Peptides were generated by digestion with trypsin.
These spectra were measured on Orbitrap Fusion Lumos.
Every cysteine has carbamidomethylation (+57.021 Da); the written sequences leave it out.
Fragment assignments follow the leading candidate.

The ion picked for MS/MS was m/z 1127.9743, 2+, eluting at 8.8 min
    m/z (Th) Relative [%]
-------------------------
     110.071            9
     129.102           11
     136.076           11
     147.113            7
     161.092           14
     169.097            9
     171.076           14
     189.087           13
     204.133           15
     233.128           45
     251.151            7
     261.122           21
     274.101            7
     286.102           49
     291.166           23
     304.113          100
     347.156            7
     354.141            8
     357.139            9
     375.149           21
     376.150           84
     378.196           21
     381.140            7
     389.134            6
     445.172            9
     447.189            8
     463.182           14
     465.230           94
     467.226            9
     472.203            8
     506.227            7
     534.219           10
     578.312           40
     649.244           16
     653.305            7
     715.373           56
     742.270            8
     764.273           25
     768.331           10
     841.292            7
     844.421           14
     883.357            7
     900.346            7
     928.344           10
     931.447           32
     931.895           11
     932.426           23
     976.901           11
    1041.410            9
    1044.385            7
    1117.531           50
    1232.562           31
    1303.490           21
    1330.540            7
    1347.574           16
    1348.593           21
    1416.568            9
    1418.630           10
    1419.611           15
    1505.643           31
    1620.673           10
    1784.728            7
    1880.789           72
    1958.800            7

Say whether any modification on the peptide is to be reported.
No reportable modification.

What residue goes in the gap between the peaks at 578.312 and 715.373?
Observed 137.061, residue mass 137.059, matched to histidine (H).

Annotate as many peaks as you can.
y1 147.113, y2 204.133, y3 291.166, y4 378.196, y5 465.230, y6 578.312, y7 715.373, y8 844.421, y9 931.447, y10 1117.531, y11 1232.562, y12 1347.574, y13 1418.630, y14 1505.643, y15 1620.673, y17 1880.789, b2 189.087, b3 304.113, b4 375.149, b5 472.203, y1-H2O 129.102, y12-NH3 1330.540, y16-H2O++ 883.357, y17-H2O++ 931.895, b2-H2O 171.076, b3-H2O 286.102, b4-H2O 357.139, a2 161.092, a4 347.156, int. AP 169.097, int. PY-CO 233.128, int. HI 251.151, int. PY 261.122, int. SDA 274.101, int. SEH 354.141, int. PYD 376.150, int. DAPY 447.189, int. PYDS 463.182, int. SEHI 467.226, int. PYDSA 534.219, int. PYDSAD 649.244, imm. H 110.071, imm. Y 136.076

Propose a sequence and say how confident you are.
TSDAPYDSADDWSEHISSSGK
Assignment confidence: 0.99

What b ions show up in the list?
b2, b3, b4 and b5.

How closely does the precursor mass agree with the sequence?
+1.9 ppm, based on a calculated m/z of 1127.9722.

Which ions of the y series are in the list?
y1, y2, y3, y4, y5, y6, y7, y8, y9, y10, y11, y12, y13, y14, y15 and y17.